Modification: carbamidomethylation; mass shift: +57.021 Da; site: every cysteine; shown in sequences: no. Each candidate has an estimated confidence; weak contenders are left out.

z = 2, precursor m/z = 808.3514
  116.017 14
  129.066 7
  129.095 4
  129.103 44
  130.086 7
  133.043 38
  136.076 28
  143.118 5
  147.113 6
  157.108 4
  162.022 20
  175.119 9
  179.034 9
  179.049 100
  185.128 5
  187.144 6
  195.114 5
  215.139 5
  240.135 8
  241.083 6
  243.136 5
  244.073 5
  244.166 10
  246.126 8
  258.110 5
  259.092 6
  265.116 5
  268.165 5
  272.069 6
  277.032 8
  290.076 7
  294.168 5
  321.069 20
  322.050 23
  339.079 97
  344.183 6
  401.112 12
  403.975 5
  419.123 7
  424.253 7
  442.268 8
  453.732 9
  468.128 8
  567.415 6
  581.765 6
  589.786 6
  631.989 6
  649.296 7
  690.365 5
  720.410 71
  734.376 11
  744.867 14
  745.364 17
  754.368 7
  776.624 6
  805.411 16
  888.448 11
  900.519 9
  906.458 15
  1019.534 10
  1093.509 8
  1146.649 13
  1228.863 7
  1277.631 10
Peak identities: 179.049 (y1) | 339.079 (y2) | 468.128 (y3) | 185.128 (b2) | 442.268 (b4) | 734.376 (b6) | 805.411 (b7) | 906.458 (b8) | 453.732 (b8++) | 1019.534 (b9) | 1277.631 (b11) | 321.069 (y2-H2O) | 424.253 (b4-H2O) | 888.448 (b8-H2O) | 344.183 (int. TLE) | 401.112 (int. EEC-H2O) | 419.123 (int. EEC) | 133.043 (imm. C(cam)) | 136.076 (imm. Y)
Peptide: LAKEYEATLEECC
P(correct): 99%
Other possibilities: n/a
Mods: only the fixed ones
Formula: C67H106N16O26S2
Theoretical neutral mass: 1614.6906 Da
Precursor mass error: -1.4 ppm
Matched intensity: 48%
Bonds covered: 9 of 12
Observed mass: 1614.688 Da
Termini: one end was not made by the enzyme

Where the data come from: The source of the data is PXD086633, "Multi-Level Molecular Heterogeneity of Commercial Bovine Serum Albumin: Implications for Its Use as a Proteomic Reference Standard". Organism(s): Bos taurus. Experimental condition: material: commercial serum albumin preparation; commercial source: Sigma-Aldrich; extract: reduced, carbamidomethylated, trypsin digest. The digesting enzyme was trypsin. Instrument = Q Exactive; fragmentation = HCD.